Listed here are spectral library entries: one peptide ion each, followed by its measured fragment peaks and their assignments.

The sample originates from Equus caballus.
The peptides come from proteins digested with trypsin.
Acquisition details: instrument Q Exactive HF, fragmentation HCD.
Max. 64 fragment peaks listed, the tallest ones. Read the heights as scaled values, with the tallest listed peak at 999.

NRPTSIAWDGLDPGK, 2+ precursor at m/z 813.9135
101.071 19
110.072 24
120.081 23
129.102 115 y1-H2O
130.086 49 y1-NH3
136.076 32
143.118 23
147.113 122 y1
147.397 20
155.081 30 int(PG)
159.076 23
159.092 26 imm W
173.092 28
175.119 36
185.128 21 int(IA)
186.123 51 y2-H2O
204.134 167 y2
254.125 57 b2-NH3
257.160 17
258.091 48
258.145 19
271.151 63 b2
283.176 55 y3-H2O
300.910 14
301.187 999 y3
301.439 17
371.175 44
398.207 15 y4-H2O
416.214 56 y4
420.227 14
517.280 283
553.348 56
555.300 15
586.320 67 y6
630.365 41
641.379 19
656.361 14
668.378 14
669.366 34 b6
701.344 26 y7
740.406 70 b7
796.394 15
797.381 14
804.908 19 p-H2O²⁺
805.410 44
887.429 19 y8
898.494 21 a8
926.484 40 b8
930.552 16
958.458 20 y9
1032.498 14
1041.510 188 b9
1048.515 20
1049.509 41
1056.502 18
1098.533 46 b10
1183.620 62 a11
1211.619 55 b11
1254.658 38
1308.636 18 b12-H2O
1309.623 37 b12-NH3
1310.601 15
1326.644 572 b12
1356.676 23 y13
Est. probability: 0.99